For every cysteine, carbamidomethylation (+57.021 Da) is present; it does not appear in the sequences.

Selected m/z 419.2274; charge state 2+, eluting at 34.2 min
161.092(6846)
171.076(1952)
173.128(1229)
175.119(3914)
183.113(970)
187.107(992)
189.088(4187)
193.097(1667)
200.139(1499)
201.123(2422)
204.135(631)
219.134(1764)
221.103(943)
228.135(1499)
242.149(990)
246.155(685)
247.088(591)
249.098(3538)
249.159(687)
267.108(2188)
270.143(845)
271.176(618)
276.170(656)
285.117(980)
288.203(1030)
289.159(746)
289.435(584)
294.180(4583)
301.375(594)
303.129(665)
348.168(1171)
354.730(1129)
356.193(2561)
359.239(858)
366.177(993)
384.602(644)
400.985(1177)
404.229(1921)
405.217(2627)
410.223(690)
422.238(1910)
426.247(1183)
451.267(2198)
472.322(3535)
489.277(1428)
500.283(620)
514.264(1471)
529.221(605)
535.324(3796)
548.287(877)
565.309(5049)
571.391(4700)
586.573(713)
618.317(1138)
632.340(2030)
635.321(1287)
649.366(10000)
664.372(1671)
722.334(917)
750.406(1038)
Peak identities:
294.180	y2 +FK
422.238	y3 +Q
535.324	y4 +L
649.366	y5 +N
750.406	y6 +T
189.088	b2 +ST
303.129	b3 +N
276.170	y2-18
404.229	y3-18
405.217	y3-17
632.340	y5-17
171.076	b2-18
285.117	b3-18
161.092	a2
410.223	precursor-18^2
356.193	internal-NLQ
Likeliest peptide: STNLQFK
Certainty: 0.99
Mods: none
Share of listed intensity explained: 42%
Bonds covered: 5 of 6
From protein: Riboflavin synthase (ribE, O67604)
Protein positions: 164-170
Organism: Aquifex aeolicus
Order not fixed by the main ion series: F6-K7

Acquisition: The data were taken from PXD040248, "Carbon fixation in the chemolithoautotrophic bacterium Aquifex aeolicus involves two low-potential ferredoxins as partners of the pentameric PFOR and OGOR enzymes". The material is from Aquifex aeolicus. Conditions of this sample: strain: VF5; material: cells; medium: SME mineral medium with H2/CO2 and thiosulfate; time: late exponential phase; extract: soluble fraction. Proteins were proteolysed with trypsin. Instrument used: Q Exactive. Fragmentation used: HCD.